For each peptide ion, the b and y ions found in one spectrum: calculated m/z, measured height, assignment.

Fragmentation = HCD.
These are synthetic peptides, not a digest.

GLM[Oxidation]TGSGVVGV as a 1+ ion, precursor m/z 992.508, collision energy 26
(274.176 m/z, 0.06) = y3+
(318.148 m/z, 0.10) = b3+
(419.196 m/z, 0.08) = b4+
(430.266 m/z, 0.02) = y5+
(476.217 m/z, 0.10) = b5+
(517.298 m/z, 0.04) = y6+
(563.249 m/z, 0.14) = b6+
(574.320 m/z, 0.10) = y7+
(620.271 m/z, 0.17) = b7+
(675.367 m/z, 0.18) = y8+
(719.339 m/z, 0.99) = b8+
(818.408 m/z, 1.00) = b9+
(822.403 m/z, 0.10) = y9+
(875.429 m/z, 0.19) = b10+

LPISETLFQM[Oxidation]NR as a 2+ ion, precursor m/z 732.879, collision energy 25
(175.119 m/z, 0.04) = y1+
(211.144 m/z, 0.37) = b2+
(289.162 m/z, 0.05) = y2+
(324.228 m/z, 0.17) = b3+
(411.260 m/z, 0.09) = b4+
(436.197 m/z, 0.10) = y3+
(540.303 m/z, 0.12) = b5+
(564.256 m/z, 0.19) = y4+
(571.269 m/z, 0.02) = y9++
(627.811 m/z, 0.05) = y10++
(641.350 m/z, 0.14) = b6+
(676.337 m/z, 1.00) = y11++
(711.324 m/z, 0.41) = y5+
(754.435 m/z, 0.10) = b7+
(824.408 m/z, 0.19) = y6+
(901.503 m/z, 0.05) = b8+
(925.456 m/z, 0.31) = y7+
(1029.562 m/z, 0.04) = b9+
(1054.499 m/z, 0.16) = y8+
(1141.531 m/z, 0.56) = y9+
(1176.597 m/z, 0.02) = b10+
(1254.615 m/z, 0.25) = y10+
(1290.640 m/z, 0.01) = b11+
(1351.667 m/z, 0.04) = y11+

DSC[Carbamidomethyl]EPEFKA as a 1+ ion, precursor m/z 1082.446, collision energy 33
(203.066 m/z, 0.08) = b2+
(218.150 m/z, 0.24) = y2+
(363.097 m/z, 0.23) = b3+
(365.218 m/z, 0.45) = y3+
(492.139 m/z, 0.33) = b4+
(494.261 m/z, 0.05) = y4+
(589.192 m/z, 0.07) = b5+
(591.314 m/z, 1.00) = y5+
(718.235 m/z, 0.13) = b6+
(720.356 m/z, 0.03) = y6+
(865.303 m/z, 0.07) = b7+
(880.387 m/z, 0.04) = y7+
(967.419 m/z, 0.06) = y8+

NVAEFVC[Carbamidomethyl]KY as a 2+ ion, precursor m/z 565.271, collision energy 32
(182.081 m/z, 0.09) = y1+
(214.119 m/z, 0.94) = b2+
(285.156 m/z, 0.30) = b3+
(310.176 m/z, 0.46) = y2+
(358.675 m/z, 0.01) = y5++
(414.198 m/z, 0.09) = b4+
(470.207 m/z, 0.90) = y3+
(561.267 m/z, 0.05) = b5+
(569.275 m/z, 0.27) = y4+
(660.335 m/z, 0.02) = b6+
(716.344 m/z, 0.33) = y5+
(845.386 m/z, 0.24) = y6+
(916.423 m/z, 1.00) = y7+
(1015.492 m/z, 0.03) = y8+

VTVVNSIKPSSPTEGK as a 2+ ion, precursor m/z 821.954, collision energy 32
(147.113 m/z, 0.07) = y1+
(201.123 m/z, 0.26) = b2+
(204.134 m/z, 0.24) = y2+
(300.192 m/z, 0.19) = b3+
(333.177 m/z, 0.08) = y3+
(399.260 m/z, 0.08) = b4+
(434.225 m/z, 0.04) = y4+
(465.748 m/z, 0.02) = y9++
(513.303 m/z, 0.04) = b5+
(531.277 m/z, 0.27) = y5+
(600.335 m/z, 0.07) = b6+
(618.309 m/z, 0.11) = y6+
(622.828 m/z, 0.12) = y12++
(672.362 m/z, 0.19) = y13++
(705.341 m/z, 0.05) = y7+
(713.419 m/z, 0.03) = b7+
(721.896 m/z, 0.18) = y14++
(772.420 m/z, 0.16) = y15++
(802.394 m/z, 1.00) = y8+
(930.489 m/z, 0.42) = y9+
(1043.573 m/z, 0.13) = y10+
(1130.605 m/z, 0.23) = y11+
(1244.648 m/z, 0.39) = y12+
(1343.717 m/z, 0.18) = y13+
(1439.774 m/z, 0.03) = b14+
(1442.785 m/z, 0.06) = y14+

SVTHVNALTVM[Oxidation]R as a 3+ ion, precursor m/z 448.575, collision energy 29
(175.119 m/z, 0.05) = y1+
(187.108 m/z, 0.12) = b2+
(211.115 m/z, 0.04) = y3++
(261.639 m/z, 0.07) = y4++
(318.181 m/z, 0.02) = y5++
(319.666 m/z, 0.06) = b6++
(322.154 m/z, 0.13) = y2+
(353.699 m/z, 0.02) = y6++
(355.185 m/z, 0.05) = b7++
(421.223 m/z, 0.27) = y3+
(425.214 m/z, 0.06) = b4+
(462.251 m/z, 0.03) = b9++
(522.270 m/z, 1.00) = y4+
(524.283 m/z, 0.14) = b5+
(528.785 m/z, 0.05) = y9++
(579.308 m/z, 0.21) = y10++
(628.843 m/z, 0.02) = y11++
(635.354 m/z, 0.11) = y5+
(638.326 m/z, 0.19) = b6+
(706.392 m/z, 0.04) = y6+
(709.363 m/z, 0.76) = b7+
(820.435 m/z, 0.09) = y7+
(822.447 m/z, 0.07) = b8+
(919.503 m/z, 0.09) = y8+

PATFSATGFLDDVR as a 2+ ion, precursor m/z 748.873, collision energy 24
(169.097 m/z, 0.53) = b2+
(175.119 m/z, 0.11) = y1+
(270.145 m/z, 0.63) = b3+
(274.187 m/z, 1.00) = y2+
(389.214 m/z, 0.34) = y3+
(417.213 m/z, 0.32) = b4+
(504.241 m/z, 0.42) = y4+
(540.770 m/z, 0.01) = y10++
(575.282 m/z, 0.23) = b6+
(614.304 m/z, 0.05) = y11++
(617.325 m/z, 0.23) = y5+
(664.828 m/z, 0.17) = y12++
(676.330 m/z, 0.23) = b7+
(700.346 m/z, 0.04) = y13++
(733.352 m/z, 0.07) = b8+
(764.394 m/z, 0.20) = y6+
(821.415 m/z, 0.65) = y7+
(880.420 m/z, 0.06) = b9+
(922.463 m/z, 0.64) = y8+
(993.500 m/z, 0.46) = y9+
(1080.532 m/z, 0.62) = y10+
(1108.531 m/z, 0.05) = b11+
(1223.558 m/z, 0.25) = b12+
(1227.600 m/z, 0.31) = y11+
(1322.626 m/z, 0.03) = b13+
(1328.648 m/z, 0.34) = y12+
(1399.685 m/z, 0.08) = y13+